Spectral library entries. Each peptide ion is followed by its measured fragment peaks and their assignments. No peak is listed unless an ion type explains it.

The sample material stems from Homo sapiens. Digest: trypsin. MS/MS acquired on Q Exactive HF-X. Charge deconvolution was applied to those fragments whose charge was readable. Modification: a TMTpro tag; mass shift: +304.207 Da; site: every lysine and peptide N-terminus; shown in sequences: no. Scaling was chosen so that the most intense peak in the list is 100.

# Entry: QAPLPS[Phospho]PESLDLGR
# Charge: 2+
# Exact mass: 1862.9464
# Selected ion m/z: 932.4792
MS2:
1052.538 (100) y10-H3PO4
345.225 (93) y3
433.274 (85) b1
886.464 (81) y8
504.311 (81) b2
1262.675 (79) y12-H3PO4
883.489 (67) p-H3PO4++
714.449 (59) b4
175.119 (42) y1
305.214 (41) whole tag
1333.712 (39) y13-H3PO4
686.453 (32) a4
660.368 (28) y6
880.524 (26) b6-H3PO4
405.279 (20) a1
169.097 (16) internal-AP
476.315 (16) a2
Confidence: secure